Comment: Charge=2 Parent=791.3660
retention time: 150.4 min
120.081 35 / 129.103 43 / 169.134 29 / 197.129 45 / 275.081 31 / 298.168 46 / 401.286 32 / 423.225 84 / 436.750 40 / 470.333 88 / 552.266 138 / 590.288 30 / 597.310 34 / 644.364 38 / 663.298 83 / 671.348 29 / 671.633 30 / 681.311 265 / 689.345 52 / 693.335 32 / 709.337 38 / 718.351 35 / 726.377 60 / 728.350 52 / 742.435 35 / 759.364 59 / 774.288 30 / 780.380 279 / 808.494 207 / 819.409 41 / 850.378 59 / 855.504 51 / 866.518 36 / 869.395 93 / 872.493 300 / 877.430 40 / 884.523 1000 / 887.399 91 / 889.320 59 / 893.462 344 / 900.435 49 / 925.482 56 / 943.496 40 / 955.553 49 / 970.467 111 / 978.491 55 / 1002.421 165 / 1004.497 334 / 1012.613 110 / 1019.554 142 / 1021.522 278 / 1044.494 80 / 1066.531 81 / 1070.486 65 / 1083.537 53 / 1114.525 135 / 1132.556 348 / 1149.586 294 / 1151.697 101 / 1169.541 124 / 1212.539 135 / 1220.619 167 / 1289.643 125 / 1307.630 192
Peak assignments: immonium F = 120.081 | y1-H2O = 129.103 | b3 = 275.081 | y3 = 423.225 | y4 = 552.266 | y5-H2O = 663.298 | y5 = 681.311 | y6 = 780.380 | y7 = 893.462 | y8-NH3 = 1004.497 | y8 = 1021.522 | y9-NH3 = 1132.556 | y9 = 1149.586 | y10 = 1220.619 | y11-H2O = 1289.643
Candidates:
- GGC(+57.02)SAQQLVEEFEK (prob. 99%)
Modifications: carbamidomethylation on C3 | Elemental formula: C66H104N18O25S | Error: +2.1 ppm | Matched intensity: 38% | Cleavages seen: 9 of 13 | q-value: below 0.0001 | Protein match: Clathrin heavy chain (BN1205_084360, B9PTE8) | Position in protein: 868-881 | Taxon: Toxoplasma gondii | Observed mass: 1580.717 Da | Order not shown by the fragments: G1-C3, F12-K14
Another precursor seems to contribute: TSAGDKPETPVFQKPTVADLLR, 3+, precursor 790.76. Ions: y3 = 401.286 | y8 = 884.523 | y9 = 1012.613 | b11 = 1083.537

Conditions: Species listed for the study: Homo sapiens and Toxoplasma gondii RH. Experimental condition: strain: RH AP2XII-1 mAID / AP2XI-2 mAID; material: infected human foreskin fibroblast cells; genotype: AP2XII-1 and AP2XI-2 conditional double knockdown (auxin-inducible degron); treatment: indole-3-acetic acid (AP2 depletion); time: 48 h; medium: DMEM with 10% fetal bovine serum. The peptides come from proteins digested with trypsin. The peptides were measured on Q Exactive HF.